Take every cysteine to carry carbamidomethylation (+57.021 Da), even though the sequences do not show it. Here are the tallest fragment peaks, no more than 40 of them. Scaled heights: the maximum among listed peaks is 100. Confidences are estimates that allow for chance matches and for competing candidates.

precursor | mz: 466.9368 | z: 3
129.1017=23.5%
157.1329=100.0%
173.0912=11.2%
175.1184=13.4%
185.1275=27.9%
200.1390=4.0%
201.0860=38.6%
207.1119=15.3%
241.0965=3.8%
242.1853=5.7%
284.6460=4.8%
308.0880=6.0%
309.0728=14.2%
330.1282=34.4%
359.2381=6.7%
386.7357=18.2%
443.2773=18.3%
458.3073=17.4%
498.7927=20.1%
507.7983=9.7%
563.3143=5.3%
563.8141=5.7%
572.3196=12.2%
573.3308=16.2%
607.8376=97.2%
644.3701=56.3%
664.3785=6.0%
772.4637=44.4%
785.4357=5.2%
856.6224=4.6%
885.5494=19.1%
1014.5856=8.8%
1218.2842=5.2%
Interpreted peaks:
  157.1329 a2
  173.0912 int. AE-28
  175.1184 y1
  185.1275 b2
  200.1390 int. KA
  201.0860 int. AE
  242.1853 int. IK
  330.1282 int. AEE
  359.2381 y3
  386.7357 y7^2
  443.2773 y8^2
  458.3073 y4
  498.7927 y9-18^2
  507.7983 y9^2
  563.3143 y10-18^2
  563.8141 y10-18^2+i
  572.3196 y10^2
  573.3308 y5
  607.8376 y11^2
  644.3701 y6
  664.3785 y12^2
  772.4637 y7
  885.5494 y8
  1014.5856 y9
Likeliest peptide: AIAEEIKADVLAR, confident
Elemental formula: C61H107N17O20 | Monoisotopic mass: 1397.7878 Da | Precursor error: +0.5 ppm | Share of listed intensity explained: 88% | Source protein: Trehalase (MSMEG_4535, A0R0W9) | Species: Mycolicibacterium smegmatis | Order not shown by the fragments: L11-A12

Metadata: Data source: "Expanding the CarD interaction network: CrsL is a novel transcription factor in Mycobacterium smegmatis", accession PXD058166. Material from Mycolicibacterium smegmatis was analysed. Conditions of this sample: material: cells; genotype: ApeB-FLAG; treatment: anhydrotetracycline induction; dose: 10 ng/mL anhydrotetracycline; time: stationary phase (24 h); medium: Middlebrook 7H9 with 0.2% glycerol and 0.05% Tween 80; extract: anti-FLAG immunoprecipitation eluate. The protease used was trypsin. Run on Orbitrap Fusion Lumos, fragmented with HCD.